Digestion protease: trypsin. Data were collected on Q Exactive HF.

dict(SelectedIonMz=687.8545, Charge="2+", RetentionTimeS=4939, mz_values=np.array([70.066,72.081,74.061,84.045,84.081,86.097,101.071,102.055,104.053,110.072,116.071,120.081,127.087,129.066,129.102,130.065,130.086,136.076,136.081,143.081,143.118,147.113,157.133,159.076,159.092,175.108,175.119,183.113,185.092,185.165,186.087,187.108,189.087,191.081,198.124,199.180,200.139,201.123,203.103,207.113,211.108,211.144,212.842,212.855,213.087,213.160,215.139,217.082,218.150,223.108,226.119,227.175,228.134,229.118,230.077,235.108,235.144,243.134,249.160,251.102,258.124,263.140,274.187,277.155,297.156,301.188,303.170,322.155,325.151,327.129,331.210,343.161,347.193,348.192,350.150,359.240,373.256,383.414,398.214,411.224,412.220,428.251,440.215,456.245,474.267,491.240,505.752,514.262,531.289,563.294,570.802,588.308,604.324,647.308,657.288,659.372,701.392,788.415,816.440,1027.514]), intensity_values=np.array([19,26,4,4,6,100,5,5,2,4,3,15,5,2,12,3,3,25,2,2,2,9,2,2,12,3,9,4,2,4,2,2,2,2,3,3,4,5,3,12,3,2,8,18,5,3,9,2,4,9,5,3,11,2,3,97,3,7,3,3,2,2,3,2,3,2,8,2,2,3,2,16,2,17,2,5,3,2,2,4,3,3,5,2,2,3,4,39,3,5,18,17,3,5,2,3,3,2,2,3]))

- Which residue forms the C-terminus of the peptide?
  R = arginine.

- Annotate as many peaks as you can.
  {"y1 +R": 175.119, "y3 +AI": 359.240, "y4 +D": 474.267, "y5 +G": 531.289, "y6 +G": 588.308, "y7 +L": 701.392, "y10 +PDN": 1027.514, "y10^2": 514.262, "y11^2 +L": 570.802, "b2 +YA": 235.108, "b3 +L": 348.192, "y10-NH3^2": 505.752, "b6-NH3": 657.288, "a2": 207.113, "internal PD-CO": 185.092, "internal NL-CO": 200.139, "internal LP": 211.144, "internal PD": 213.087, "internal NL": 228.134, "internal DN": 230.077, "internal PDN": 327.129, "internal DNL": 343.161, "internal LPDN": 440.215, "Imm-P": 70.066, "Imm-L/I": 86.097, "Imm-Y": 136.076}

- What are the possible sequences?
  YALPDNLGGDAIR
Reliability: near certain, 99%

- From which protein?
  NADH dehydrogenase [ubiquinone] flavoprotein 1, mitochondrial (CNAG_01287, J9VT05), residues 478 to 490.

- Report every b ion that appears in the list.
  b2 and b3.